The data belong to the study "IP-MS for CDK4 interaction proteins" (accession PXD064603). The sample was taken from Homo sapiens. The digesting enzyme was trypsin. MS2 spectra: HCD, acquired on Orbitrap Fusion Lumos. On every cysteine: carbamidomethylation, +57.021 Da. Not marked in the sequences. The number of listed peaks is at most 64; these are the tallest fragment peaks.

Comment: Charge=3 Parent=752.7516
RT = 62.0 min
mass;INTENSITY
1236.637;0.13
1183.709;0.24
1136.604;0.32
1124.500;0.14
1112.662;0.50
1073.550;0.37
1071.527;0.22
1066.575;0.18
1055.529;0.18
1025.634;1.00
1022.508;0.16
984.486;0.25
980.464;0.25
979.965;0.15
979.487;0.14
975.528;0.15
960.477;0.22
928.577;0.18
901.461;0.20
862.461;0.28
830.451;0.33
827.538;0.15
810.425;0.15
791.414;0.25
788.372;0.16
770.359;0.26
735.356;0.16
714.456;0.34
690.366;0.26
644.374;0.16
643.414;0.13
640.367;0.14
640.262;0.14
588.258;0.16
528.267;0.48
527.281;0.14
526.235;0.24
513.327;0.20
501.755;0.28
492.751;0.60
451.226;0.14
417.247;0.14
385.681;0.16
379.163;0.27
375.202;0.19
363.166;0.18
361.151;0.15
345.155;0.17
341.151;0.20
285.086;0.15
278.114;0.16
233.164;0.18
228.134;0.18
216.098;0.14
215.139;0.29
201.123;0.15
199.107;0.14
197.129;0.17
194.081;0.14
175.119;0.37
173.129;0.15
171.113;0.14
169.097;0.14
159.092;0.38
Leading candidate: [Formyl]-HDHAVSLLTAASPTIALLLER (prob. 55%); or HDHAVS[Formyl]LLTAASPTIALLLER (prob. 5%)
Positional isomers that this scan does not fully resolve.
Observed mass: 2255.233 Da
Annotated peaks, taking the likeliest candidate:
ion	m/z
int(AV)	171.113
int(SL-CO)	173.129
y1	175.119
int(LT-H2O)	197.129
int(PT)	199.107
int(SL)	201.123
int(LT)	215.139
b7-H2O^2	385.681
y3	417.247
b8^2	451.226
b9-H2O^2	492.751
b9^2	501.755
y9^2	513.327
b10-H2O^2	528.267
b5	588.258
y5	643.414
y6	714.456
b7-H2O	770.359
b7	788.372
y7	827.538
b8	901.461
y8	928.577
b9-H2O	984.486
y9	1025.634
b10-H2O	1055.529
b10	1073.550
y10	1112.662
y11	1183.709